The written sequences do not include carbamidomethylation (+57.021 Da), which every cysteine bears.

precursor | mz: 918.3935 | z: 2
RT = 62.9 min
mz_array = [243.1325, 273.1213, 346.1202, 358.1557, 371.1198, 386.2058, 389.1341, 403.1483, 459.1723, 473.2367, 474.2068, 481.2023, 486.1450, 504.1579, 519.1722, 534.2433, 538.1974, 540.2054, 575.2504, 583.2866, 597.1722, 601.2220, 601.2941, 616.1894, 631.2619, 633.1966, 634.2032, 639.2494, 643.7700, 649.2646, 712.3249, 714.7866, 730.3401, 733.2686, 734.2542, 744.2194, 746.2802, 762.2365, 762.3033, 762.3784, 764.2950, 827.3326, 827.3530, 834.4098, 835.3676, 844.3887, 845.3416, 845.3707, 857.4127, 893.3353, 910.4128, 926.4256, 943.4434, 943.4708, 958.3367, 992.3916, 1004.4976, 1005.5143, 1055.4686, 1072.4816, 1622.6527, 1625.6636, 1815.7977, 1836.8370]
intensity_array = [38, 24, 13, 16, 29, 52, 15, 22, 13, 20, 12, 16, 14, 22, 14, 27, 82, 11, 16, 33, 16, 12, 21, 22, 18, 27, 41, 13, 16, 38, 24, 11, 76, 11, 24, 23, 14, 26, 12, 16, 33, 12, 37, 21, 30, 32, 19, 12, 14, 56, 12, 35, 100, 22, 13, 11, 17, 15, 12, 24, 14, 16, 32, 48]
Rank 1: SGQLSQENVEDDGTDEL
How sure: 99%
Lower-ranked matches: none
Modifications: none; Molecular formula: C72H114N20O36; Calculated monoisotopic mass: 1834.7705 Da; Cleavages seen: 10 of 16; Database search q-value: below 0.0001; Protein: Peptidyl-prolyl cis-trans isomerase B (cyp4, O94273); Position in protein: 185-201; Taxon: Schizosaccharomyces pombe; Stretches of unproven order: S1-Q3, G13-L17
Peak annotations: 534.2433 y5; 649.2646 y6; 764.2950 y7; 893.3353 y8; 992.3916 y9; 273.1213 b3; 386.2058 b4; 473.2367 b5; 601.2941 b6; 730.3401 b7; 844.3887 b8; 943.4434 b9; 1072.4816 b10; 243.1325 y2-H2O; 358.1557 y3-H2O; 631.2619 y6-H2O; 746.2802 y7-H2O; 583.2866 b6-H2O; 712.3249 b7-H2O; 827.3530 b8-NH3; 926.4256 b9-NH3; 1055.4686 b10-NH3; 403.1483 internal GTDE; 459.1723 internal VEDD

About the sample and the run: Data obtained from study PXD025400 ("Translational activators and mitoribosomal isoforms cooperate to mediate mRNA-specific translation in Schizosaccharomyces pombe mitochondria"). Sample from Schizosaccharomyces pombe 927. Experimental condition: material: mitochondria; extract: anti-cMyc immunoprecipitate. For digestion, trypsin was used. Measured on timsTOF Pro.